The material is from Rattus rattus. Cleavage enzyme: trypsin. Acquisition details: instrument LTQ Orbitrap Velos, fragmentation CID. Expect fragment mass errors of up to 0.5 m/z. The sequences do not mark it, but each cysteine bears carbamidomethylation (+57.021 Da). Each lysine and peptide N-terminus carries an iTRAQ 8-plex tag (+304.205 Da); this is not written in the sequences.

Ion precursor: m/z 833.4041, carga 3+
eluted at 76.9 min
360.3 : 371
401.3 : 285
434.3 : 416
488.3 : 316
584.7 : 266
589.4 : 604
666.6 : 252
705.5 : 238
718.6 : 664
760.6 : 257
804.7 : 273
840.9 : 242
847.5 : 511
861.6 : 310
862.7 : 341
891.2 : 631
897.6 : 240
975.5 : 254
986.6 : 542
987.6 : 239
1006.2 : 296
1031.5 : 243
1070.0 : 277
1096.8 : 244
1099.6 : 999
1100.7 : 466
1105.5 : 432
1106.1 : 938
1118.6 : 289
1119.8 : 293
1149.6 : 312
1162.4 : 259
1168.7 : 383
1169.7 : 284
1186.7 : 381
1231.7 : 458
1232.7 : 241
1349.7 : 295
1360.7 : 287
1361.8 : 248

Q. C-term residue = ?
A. Arginine, written R.

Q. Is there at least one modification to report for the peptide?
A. None to report.

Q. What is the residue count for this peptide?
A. The peptide is 18 residues long.

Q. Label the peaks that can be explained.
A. y3 +ANR = 360.3, y4 +Q = 488.3, y5 +T = 589.4, y7 +EE = 847.5, y8 +Q = 975.5, y10 +SS = 1149.6, b5 = 986.6, b6 +I = 1099.6, b7 +S = 1186.7, b8 +Y = 1349.7, b12^2 = 891.2, b14^2 +ET = 1006.2, b15^2 +Q = 1070.0, b16^2 +A = 1105.5, b17^2 +N = 1162.4, b7-18 = 1168.7, b16-18^2 = 1096.8, b5+i = 987.6, b6+i = 1100.7, b7-18+i = 1169.7

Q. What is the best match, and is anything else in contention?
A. LFEEYISYSSQEETQANR, probability 0.99

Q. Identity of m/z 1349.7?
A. The m/z 1349.7 peak is b8, meaning the first 8 residues (LFEEYISY), charge 1+.

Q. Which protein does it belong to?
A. HEAT repeat-containing protein 1 (Heatr1, M0R3U0, Rattus norvegicus), residues 400 to 417.

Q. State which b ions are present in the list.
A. b5, b6, b7, b8, b12, b14, b15, b16 and b17.

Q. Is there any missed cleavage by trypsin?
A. Missed sites: 0.